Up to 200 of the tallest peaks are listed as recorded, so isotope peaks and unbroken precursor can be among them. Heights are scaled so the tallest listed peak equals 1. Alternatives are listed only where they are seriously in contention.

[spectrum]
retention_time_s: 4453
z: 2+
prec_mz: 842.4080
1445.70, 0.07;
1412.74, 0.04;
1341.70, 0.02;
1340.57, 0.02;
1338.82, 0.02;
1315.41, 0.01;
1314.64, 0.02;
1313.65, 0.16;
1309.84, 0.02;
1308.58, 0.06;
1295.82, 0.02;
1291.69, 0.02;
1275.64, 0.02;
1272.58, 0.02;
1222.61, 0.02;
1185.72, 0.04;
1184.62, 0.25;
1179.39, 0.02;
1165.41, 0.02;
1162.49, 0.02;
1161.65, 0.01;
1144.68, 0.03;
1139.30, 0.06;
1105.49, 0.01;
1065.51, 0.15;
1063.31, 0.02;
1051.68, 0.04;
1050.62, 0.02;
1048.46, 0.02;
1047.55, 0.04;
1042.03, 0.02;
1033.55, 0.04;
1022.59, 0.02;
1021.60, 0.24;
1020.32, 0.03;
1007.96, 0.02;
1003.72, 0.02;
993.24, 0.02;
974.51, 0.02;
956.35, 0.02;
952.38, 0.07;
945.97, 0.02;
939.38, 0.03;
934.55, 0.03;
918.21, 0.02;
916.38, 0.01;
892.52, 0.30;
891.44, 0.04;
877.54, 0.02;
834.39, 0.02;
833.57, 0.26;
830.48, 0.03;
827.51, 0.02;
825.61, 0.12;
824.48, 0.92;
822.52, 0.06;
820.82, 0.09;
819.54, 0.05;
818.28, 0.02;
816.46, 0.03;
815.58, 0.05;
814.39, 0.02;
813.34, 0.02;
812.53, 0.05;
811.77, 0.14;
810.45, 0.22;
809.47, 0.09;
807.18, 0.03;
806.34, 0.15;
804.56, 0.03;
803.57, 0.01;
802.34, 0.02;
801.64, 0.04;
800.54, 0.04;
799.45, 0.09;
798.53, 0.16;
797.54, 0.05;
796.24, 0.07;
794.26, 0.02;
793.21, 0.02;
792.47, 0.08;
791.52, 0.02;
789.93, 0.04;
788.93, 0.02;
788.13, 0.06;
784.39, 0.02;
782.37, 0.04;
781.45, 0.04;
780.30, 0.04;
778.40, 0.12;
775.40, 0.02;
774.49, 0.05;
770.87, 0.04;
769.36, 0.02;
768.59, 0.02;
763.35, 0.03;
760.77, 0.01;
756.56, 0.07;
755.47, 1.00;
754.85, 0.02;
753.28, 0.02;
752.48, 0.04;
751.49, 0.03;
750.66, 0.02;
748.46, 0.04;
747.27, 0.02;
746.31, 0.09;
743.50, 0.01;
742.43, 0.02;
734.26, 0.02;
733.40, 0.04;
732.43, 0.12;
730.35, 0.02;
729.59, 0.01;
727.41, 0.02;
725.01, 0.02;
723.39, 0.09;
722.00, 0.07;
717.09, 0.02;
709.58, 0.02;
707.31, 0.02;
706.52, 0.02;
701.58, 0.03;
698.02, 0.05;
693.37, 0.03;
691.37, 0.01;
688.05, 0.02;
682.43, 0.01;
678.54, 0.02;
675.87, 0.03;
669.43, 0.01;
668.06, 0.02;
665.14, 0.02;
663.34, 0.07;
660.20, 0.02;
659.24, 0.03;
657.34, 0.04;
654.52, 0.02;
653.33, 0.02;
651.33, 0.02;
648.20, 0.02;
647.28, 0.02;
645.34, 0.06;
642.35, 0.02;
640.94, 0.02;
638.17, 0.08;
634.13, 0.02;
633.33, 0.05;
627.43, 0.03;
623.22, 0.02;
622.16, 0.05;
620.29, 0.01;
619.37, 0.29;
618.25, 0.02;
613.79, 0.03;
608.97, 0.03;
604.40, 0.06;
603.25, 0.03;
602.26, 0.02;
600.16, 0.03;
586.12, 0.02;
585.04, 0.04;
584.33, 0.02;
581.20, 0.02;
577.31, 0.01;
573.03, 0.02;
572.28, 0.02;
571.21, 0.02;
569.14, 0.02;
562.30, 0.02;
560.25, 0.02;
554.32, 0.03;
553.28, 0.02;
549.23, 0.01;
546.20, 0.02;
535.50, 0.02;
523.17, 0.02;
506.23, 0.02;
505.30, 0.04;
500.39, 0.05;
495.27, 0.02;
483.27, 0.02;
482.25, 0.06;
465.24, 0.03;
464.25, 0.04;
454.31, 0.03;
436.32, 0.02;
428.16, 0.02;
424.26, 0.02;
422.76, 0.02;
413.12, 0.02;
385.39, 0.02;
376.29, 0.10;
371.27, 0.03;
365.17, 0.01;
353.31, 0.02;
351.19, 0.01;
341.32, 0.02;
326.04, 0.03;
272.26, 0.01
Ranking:
  SSPVEYEC(+57.02)INEK(+229.16): high, 99%
Calculated mass: 1682.8024 Da
Error: -0.6 ppm
Share of listed intensity explained: 36%
Bonds covered: 10 of 11
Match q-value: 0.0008
Fragment ions: 353.31 (b4-H2O), 371.27 (b4), 376.29 (y1), 482.25 (b5-H2O), 483.27 (b5-H2O isotope), 505.30 (y2), 506.23 (y2 isotope), 619.37 (y3), 620.29 (y3 isotope), 645.34 (b6-H2O), 663.34 (b6), 732.43 (y4), 733.40 (y4 isotope), 755.47 (y10++), 792.47 (b7), 833.57 (precursor-H2O++), 892.52 (y5), 952.38 (b8), 1021.60 (y6), 1022.59 (y6 isotope), 1047.55 (b9-H2O), 1048.46 (b9-H2O isotope), 1065.51 (b9), 1162.49 (b10-NH3), 1184.62 (y7), 1185.72 (y7 isotope), 1308.58 (b11), 1313.65 (y8), 1314.64 (y8 isotope), 1412.74 (y9)

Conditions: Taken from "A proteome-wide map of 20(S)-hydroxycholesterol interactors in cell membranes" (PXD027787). Sample origin: Mus musculus. Recorded for this sample: strain: NIH3T3; material: cell lysate; extract: biotinylated 20(S)-hydroxycholesterol probe pulldown; method: TMT6plex labelling, real-time search. For digestion, trypsin was used. The experiment used CID for fragmentation. MS2 resolution: low (0.5 m/z tolerance).